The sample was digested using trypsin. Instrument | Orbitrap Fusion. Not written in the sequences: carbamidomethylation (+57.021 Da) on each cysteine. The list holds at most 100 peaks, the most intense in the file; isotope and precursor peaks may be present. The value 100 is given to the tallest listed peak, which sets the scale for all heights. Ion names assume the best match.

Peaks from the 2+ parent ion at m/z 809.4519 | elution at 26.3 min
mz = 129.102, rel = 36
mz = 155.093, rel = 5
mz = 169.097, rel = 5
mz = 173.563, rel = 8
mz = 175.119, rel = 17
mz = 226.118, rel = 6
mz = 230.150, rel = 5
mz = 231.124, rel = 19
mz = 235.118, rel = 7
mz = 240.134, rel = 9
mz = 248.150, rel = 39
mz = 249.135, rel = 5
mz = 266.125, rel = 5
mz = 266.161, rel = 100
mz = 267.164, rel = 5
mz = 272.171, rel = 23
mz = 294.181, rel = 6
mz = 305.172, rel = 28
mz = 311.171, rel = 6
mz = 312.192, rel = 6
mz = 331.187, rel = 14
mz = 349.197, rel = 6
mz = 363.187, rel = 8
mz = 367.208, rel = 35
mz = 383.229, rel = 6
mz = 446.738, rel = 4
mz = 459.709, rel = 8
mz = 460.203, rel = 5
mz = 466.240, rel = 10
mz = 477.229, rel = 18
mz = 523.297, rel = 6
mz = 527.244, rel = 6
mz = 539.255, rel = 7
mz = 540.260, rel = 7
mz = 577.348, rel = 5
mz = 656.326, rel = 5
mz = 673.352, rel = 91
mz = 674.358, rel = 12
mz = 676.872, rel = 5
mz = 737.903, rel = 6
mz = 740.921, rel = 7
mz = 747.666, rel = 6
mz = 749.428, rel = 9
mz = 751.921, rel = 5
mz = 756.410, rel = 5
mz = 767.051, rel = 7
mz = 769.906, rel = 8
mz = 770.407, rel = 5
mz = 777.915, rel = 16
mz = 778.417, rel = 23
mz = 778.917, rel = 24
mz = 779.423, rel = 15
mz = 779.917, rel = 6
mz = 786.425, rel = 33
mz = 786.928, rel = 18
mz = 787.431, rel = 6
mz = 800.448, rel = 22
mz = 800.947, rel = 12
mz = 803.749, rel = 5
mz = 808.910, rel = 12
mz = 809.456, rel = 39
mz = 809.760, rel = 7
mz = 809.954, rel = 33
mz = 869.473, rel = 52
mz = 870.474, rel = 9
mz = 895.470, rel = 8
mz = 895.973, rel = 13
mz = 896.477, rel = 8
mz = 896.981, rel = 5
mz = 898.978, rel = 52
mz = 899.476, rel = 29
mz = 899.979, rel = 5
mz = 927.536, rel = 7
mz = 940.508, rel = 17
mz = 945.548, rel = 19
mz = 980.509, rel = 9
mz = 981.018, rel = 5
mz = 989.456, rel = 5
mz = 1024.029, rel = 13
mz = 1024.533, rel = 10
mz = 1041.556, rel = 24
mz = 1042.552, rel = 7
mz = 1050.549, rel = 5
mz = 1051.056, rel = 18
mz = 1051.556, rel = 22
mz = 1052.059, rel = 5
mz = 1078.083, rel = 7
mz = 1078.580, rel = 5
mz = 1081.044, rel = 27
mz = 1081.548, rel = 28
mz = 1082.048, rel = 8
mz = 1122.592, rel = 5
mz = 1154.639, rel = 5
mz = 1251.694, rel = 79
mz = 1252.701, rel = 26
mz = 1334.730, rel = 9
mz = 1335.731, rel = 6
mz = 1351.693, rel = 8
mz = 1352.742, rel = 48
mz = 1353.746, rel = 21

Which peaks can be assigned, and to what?
363.19 is y3 +SEK, 477.23 is y4 +N, 673.35 is y6 +PV, 869.47 is y8 +PV, 940.51 is y9 +A, 1041.56 is y10 +T, 1154.64 is y11 +I, 1251.69 is y12 +P, 1352.74 is y13 +T, 676.87 is y13^2+, 740.92 is y14^2+ +K, 266.16 is b2 +HK, 367.21 is b3 +T, 577.35 is b5 +PI, 749.43 is b7 +TA, 945.55 is b9 +PV, 129.10 is y1-H2O, 460.20 is y4-NH3, 656.33 is y6-NH3, 1334.73 is y13-H2O, 248.15 is b2-H2O, 249.14 is b2-NH3, 349.20 is b3-H2O, 927.54 is b9-H2O, 800.45 is p-H2O^2+, 169.10 is AP internal, 230.15 is KT internal, 294.18 is PVP internal, 311.17 is PVN internal, 312.19 is TPI internal, 383.23 is PITA internal, 527.24 is PVNSE internal, 267.16 is b2 isotope, 674.36 is y6 isotope, 800.95 is p-H2O^2+ isotope, 870.47 is y8 isotope, 1042.55 is y10 isotope, 1252.70 is y12 isotope, 1335.73 is y13-H2O isotope, 1353.75 is y13 isotope

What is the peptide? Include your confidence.
HKTPITAPVPVNSEK (99%)

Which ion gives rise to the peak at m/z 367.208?
Ion b3 is the peak at m/z 367.208: the first 3 residues (HKT), charge 1+.

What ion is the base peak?
m/z 266.161 represents b2, namely the first 2 residues (HK), charge 1+.